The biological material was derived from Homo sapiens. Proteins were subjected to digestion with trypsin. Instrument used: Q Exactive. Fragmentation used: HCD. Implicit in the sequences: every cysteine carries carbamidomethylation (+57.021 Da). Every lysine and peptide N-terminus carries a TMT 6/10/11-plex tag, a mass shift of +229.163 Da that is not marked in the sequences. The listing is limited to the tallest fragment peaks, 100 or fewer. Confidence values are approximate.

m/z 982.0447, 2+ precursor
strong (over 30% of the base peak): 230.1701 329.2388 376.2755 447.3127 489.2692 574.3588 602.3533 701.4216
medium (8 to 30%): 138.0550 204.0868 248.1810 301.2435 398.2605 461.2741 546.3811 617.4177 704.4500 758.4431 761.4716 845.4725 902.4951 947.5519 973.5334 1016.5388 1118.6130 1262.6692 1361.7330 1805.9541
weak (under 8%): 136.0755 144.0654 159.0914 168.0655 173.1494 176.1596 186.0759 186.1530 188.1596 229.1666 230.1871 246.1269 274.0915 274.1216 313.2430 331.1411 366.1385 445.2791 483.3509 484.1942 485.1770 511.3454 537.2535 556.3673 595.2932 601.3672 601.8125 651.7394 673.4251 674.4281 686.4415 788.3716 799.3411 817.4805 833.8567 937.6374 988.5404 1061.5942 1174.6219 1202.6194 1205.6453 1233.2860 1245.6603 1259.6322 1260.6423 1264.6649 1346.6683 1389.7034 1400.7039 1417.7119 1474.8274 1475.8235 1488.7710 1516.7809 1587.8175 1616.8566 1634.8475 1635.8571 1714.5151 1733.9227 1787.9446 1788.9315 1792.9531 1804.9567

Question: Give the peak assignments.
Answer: 376.28 is y1 +K, 447.31 is y2 +A, 546.38 is y3 +V, 617.42 is y4 +A, 704.45 is y5 +S, 761.47 is y6 +G, 947.55 is y7 +W, 1061.59 is y8 +N, 1118.61 is y9 +G, 1205.65 is y10 +S, 1262.67 is y11 +G, 1361.73 is y12 +V, 1474.83 is y13 +I, 1634.85 is y14 +C, 329.24 is b1 +V, 489.27 is b2 +C, 602.35 is b3 +I, 701.42 is b4 +V, 758.44 is b5 +G, 845.47 is b6 +S, 902.50 is b7 +G, 1016.54 is b8 +N, 1202.62 is b9 +W, 1259.63 is b10 +G, 1346.67 is b11 +S, 1417.71 is b12 +A, 1516.78 is b13 +V, 1587.82 is b14 +A, 686.44 is y5-H2O, 301.24 is a1, 461.27 is a2, 574.36 is a3, 673.43 is a4, 817.48 is a6, 988.54 is a8, 1174.62 is a9, 973.53 is p-NH3²⁺, 246.13 is internal CI-CO, 274.12 is internal CI, 331.14 is internal WGS, 159.09 is immonium W, 230.17 is whole tag, 1260.64 is b10+i, 1475.82 is y13+i, 1635.86 is y14+i

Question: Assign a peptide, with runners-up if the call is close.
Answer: VCIVGSGNWGSAVAK (almost certain)

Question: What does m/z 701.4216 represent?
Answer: The ion observed at m/z 701.4216 is b4. It represents the first 4 residues (VCIV), charge 1+.

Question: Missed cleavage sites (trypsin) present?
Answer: No.

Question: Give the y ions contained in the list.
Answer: y1, y2, y3, y4, y5, y6, y7, y8, y9, y10, y11, y12, y13 and y14.